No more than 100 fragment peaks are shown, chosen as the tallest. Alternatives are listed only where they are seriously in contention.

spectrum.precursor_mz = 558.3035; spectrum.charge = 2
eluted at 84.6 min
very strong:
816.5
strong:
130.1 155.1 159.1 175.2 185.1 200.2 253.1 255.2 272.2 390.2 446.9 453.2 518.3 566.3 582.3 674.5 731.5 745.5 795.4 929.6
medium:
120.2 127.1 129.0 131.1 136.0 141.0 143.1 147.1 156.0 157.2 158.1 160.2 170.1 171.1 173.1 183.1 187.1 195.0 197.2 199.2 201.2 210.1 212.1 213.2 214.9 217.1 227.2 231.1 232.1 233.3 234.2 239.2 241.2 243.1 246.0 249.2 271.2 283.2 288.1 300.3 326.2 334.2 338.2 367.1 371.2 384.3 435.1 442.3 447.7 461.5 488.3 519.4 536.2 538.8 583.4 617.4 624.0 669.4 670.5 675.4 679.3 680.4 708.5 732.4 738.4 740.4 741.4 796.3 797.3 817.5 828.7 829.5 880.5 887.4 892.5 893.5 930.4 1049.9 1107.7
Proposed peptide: WLAAWLAER
Match probability: 99%
Alternatives: none close
Theoretical neutral mass: 1114.5924 Da
Precursor error: +0.1 ppm
Share of listed intensity explained: 25%
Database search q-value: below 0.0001
Source protein: Amidase, hydantoinase/carbamoylase (MSMEI_3921, I7GCP3)
Taxon: Mycolicibacterium smegmatis
Peak labels: 175.2 = y1 +R; 488.3 = y4 +LAE; 674.5 = y5 +W; 745.5 = y6 +A; 816.5 = y7 +A; 929.6 = y8 +L; 300.3 = b2 +WL; 371.2 = b3 +A; 442.3 = b4 +A; 157.2 = y1-H2O; 272.2 = a2; 675.4 = y5 iso1; 817.5 = y7 iso1; 930.4 = y8 iso1

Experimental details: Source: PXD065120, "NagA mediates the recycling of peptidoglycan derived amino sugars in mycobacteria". Organism: Mycolicibacterium smegmatis. Recorded for this sample: material: whole cells; medium: Middlebrook 7H9; time: mid-exponential phase (OD600 0.8); genotype: wild type. The peptides result from digestion with trypsin. For these measurements the instrument was Orbitrap Fusion. Fragment m/z values are accurate only to about 0.5.